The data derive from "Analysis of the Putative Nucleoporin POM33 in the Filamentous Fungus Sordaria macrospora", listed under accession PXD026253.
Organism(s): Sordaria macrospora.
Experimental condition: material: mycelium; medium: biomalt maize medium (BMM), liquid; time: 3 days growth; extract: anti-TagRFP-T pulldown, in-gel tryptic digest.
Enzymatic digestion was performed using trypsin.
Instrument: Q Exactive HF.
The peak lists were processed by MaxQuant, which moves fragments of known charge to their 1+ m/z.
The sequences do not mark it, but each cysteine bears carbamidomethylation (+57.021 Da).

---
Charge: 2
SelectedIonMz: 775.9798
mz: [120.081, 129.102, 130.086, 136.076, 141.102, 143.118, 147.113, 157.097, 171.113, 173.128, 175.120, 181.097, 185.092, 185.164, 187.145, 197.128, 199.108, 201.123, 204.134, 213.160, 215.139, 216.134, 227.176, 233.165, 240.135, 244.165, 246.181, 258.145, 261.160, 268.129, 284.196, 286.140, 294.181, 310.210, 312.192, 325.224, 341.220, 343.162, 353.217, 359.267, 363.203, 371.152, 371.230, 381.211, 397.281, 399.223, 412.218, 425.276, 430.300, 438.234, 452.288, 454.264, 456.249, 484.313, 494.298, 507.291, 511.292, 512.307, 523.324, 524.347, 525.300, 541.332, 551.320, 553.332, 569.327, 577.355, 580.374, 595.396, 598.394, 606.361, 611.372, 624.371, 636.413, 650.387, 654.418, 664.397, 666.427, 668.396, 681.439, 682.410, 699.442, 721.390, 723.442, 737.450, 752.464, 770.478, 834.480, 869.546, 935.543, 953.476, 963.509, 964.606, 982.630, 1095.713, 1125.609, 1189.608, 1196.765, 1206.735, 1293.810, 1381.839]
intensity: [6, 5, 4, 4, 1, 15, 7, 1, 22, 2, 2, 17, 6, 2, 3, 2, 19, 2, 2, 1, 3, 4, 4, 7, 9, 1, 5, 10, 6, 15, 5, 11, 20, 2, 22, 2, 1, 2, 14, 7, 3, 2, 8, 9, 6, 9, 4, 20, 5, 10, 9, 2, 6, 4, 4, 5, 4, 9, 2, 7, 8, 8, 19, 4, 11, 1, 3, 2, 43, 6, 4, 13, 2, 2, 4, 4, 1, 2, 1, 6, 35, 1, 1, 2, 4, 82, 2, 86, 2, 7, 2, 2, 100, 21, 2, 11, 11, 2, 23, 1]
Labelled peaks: y1-18 at 129.102, y1-17 at 130.086, a2 at 143.118, y1 at 147.113, int. SP-28 at 157.097, b2 at 171.113, int. IS-28 at 173.128, int. PT-18 at 181.097, int. SP at 185.092, int. LV-28 at 185.164, int. TI-28 at 187.145, int. TI-18 at 197.128, int. PT at 199.108, int. IS at 201.123, int. LV at 213.160, int. TI at 215.139, int. IL at 227.176, b3-18 at 240.135, y2 at 246.181, b3 at 258.145, int. SPT-18 at 268.129, int. LVA at 284.196, int. SPT at 286.140, int. PTI-18 at 294.181, int. PTI at 312.192, int. PAAL at 353.217, y3 at 359.267, int. ILVA at 397.281, int. ISPT at 399.223, int. PTIL at 425.276, y4 at 430.300, b5-18 at 438.234, int. PAALV at 452.288, b5 at 456.249, y5-17 at 484.313, int. PTILV at 524.347, a6 at 541.332, b6-18 at 551.320, b6 at 569.327, y6 at 598.394, a7 at 654.418, b7-18 at 664.397, y7-18 at 681.439, b7 at 682.410, y7 at 699.442, y8-18 at 752.464, y8 at 770.478, y9 at 869.546, y10 at 982.630, y11 at 1095.713, y12 at 1196.765, y13 at 1293.810
Putative peptide: GISPTILVATPAALVK [almost certain, 99%]
Chemical formula: C72H127N17O20; Calculated monoisotopic mass: 1549.9443 Da; Error: +0.5 ppm; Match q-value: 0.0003; From protein: AMP-dependent synthetase/ligase domain-containing protein (SMACR_03238, A0A8S8ZUA7); Taxon: Sordaria macrospora; Measured neutral mass: 1549.945 Da